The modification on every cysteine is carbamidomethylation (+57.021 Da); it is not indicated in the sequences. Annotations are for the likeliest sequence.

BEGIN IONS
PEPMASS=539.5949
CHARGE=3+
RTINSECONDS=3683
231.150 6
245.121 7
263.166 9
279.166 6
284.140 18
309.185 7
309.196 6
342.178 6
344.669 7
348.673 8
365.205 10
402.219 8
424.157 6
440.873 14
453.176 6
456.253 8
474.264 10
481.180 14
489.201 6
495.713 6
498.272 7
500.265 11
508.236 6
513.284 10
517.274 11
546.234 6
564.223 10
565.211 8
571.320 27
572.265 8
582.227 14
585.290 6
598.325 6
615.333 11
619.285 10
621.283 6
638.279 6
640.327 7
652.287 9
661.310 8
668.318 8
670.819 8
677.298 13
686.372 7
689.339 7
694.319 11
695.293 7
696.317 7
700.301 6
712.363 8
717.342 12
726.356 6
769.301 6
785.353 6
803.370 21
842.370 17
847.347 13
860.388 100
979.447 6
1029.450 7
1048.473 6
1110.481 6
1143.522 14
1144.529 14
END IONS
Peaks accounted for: 279.166 y2 | 284.140 int PW | 309.196 b3-H2O | 342.178 int PFP | 344.669 y6^2 | 424.157 int DGNH | 456.253 b4-H2O | 474.264 b4 | 517.274 y4 | 571.320 b5 | 572.265 y10^2 | 619.285 b11^2 | 661.310 b12-NH3^2 | 694.319 y12^2 | 700.301 int PFPWGD | 717.342 b13-H2O^2 | 726.356 b13^2 | 785.353 y7-H2O | 803.370 y7 | 842.370 y8-H2O | 860.388 y8 | 1029.450 y9-NH3 | 1143.522 y10 | 1144.529 y10 M+1
Candidates:
1) TKPFPWGDGNHTLF [near certain]
Mods: none; Elemental formula: C77H105N19O20; Monoisotopic mass: 1615.7783 Da; Protein: Cytochrome c oxidase subunit 6A1, mitochondrial (COX6A1, P12074); Location: 81-94; Organism: Homo sapiens; Peptide ends: one end was not made by the enzyme

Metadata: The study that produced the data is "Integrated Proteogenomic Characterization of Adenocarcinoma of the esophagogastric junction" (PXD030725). Sample origin: Homo sapiens. enzyme=trypsin. The data come from autoflex.